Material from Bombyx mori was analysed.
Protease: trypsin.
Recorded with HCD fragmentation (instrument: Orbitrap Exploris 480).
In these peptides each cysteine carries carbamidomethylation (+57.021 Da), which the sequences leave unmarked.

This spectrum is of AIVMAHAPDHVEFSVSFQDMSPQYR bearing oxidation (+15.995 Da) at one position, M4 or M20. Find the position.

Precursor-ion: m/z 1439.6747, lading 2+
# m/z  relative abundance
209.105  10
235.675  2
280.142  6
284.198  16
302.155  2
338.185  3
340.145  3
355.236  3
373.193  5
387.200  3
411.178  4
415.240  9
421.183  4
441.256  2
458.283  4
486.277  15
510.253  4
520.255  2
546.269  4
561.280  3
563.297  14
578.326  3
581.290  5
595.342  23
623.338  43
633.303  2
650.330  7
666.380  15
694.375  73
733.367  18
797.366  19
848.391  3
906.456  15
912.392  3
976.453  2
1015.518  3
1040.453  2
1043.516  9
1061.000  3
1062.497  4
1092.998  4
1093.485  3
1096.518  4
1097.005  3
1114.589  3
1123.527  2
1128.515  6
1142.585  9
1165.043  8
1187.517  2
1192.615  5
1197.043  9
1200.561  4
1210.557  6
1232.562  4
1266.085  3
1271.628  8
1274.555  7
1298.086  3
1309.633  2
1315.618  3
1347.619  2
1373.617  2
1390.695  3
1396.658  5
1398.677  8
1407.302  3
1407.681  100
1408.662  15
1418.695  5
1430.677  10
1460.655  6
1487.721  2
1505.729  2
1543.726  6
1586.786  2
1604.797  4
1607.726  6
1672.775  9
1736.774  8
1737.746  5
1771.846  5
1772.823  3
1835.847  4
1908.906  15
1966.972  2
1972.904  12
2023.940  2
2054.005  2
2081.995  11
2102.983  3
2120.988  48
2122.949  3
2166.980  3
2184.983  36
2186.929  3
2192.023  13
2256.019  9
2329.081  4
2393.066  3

With the modification on M20 there is a fit to b6+ at 623.338, b7+ at 694.375 and y18+ at 2184.983; with it on M4 there is not. AIVMAHAPDHVEFSVSFQDM(ox)SPQYR, modified at M20.

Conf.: high
Fragment annotation: 1407.681 prec-CH4SO++; 694.375 b7+; 2120.988 y18-CH4SO+; 623.338 b6+; 2184.983 y18+; 595.342 a6+; 797.366 y6+; 733.367 y6-CH4SO+; 284.198 b3+; 1908.906 y16-CH4SO+; 666.380 a7+; 906.456 b9+; 486.277 b5+; 563.297 y4+; 2192.023 y19-CH4SO+; 1972.904 y16+; 2081.995 b19+; 209.105 int AH; 1430.677 prec-H2O++; 2256.019 y19+; 1142.585 b11+; 1672.775 y14-CH4SO+; 415.240 b4+; 1197.043 y20++; 1043.516 b10+; 1736.774 y14+; 1165.043 y20-CH4SO++; 1271.628 b12+; 1274.555 y10+; 650.330 y5+; 280.142 int AHA; 1543.726 y13-CH4SO+; 1210.557 y10-CH4SO+; 1607.726 y13+; 1128.515 y19++; 1460.655 y12+; 1418.695 b13+; 1771.846 y15-CH4SO+; 1396.658 y12-CH4SO+; 1835.847 y15+; 1096.518 y19-CH4SO++; 546.269 y4-NH3+; 1232.562 y21++; 1200.561 y21-CH4SO++; 458.283 a5+; 2329.081 y20-CH4SO+; 1092.998 y18++; 1604.797 b15+; 421.183 int HAPD; 1266.085 y22-CH4SO++; 340.145 int MAH; 1114.589 a11+; 1298.086 y22++; 2166.980 y18-H2O+; 1061.000 y18-CH4SO++; 912.392 y7+; 1015.518 a10+; 2393.066 y20+; 1315.618 y23-CH4SO++; 338.185 y2+; 1390.695 a13+; 848.391 y7-CH4SO+; 633.303 y5-NH3+; 1373.617 y11+; 1347.619 y23++; 1309.633 y11-CH4SO+; 1040.453 y8+; 1187.517 y9+; 1123.527 y9-CH4SO+; 1966.972 b18+; 1586.786 b15-H2O+; 302.155 int VMA; 1505.729 b14+; 976.453 y8-CH4SO+; 1487.721 b14-H2O+; 2023.940 y17-CH4SO+; 2054.005 a19+